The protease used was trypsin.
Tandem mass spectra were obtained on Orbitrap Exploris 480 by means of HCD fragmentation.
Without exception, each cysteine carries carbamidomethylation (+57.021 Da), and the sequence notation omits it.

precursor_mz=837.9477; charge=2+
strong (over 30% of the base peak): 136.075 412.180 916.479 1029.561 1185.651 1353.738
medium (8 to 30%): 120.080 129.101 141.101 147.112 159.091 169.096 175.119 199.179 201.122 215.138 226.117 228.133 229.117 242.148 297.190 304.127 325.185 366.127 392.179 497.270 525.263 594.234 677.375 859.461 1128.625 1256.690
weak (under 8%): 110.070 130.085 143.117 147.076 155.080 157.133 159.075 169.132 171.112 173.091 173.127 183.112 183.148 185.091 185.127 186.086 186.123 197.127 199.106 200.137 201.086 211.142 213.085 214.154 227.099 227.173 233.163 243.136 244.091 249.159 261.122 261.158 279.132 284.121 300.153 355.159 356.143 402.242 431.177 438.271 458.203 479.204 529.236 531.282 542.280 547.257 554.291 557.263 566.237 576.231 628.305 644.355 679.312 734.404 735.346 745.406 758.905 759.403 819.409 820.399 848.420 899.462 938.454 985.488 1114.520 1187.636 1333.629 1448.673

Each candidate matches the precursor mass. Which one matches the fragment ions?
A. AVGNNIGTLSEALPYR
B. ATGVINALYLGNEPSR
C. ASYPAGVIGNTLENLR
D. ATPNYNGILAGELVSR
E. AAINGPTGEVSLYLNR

ASYPAGVIGNTLENLR, option C. b and y ions that find a matching peak: 3 for A, 3 for B, 16 for C, 4 for D and 3 for E.

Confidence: 0.99
Annotated peaks:
136.075	Y immonium
1029.561	y9
916.479	y8
1353.738	y13
1185.651	y11
325.185	int. PAGV
226.117	int. PAG
1256.690	y12
677.375	y13^2
1128.625	y10
859.461	y7
175.119	y1
228.133	int. AGV
304.127	b3-18
438.271	int. PAGVI
899.462	y8-17
628.305	b7-18
402.242	y3
745.406	y6
531.282	y4
159.075	b2
529.236	b6-18
759.403	b8
547.257	b6
758.905	y14^2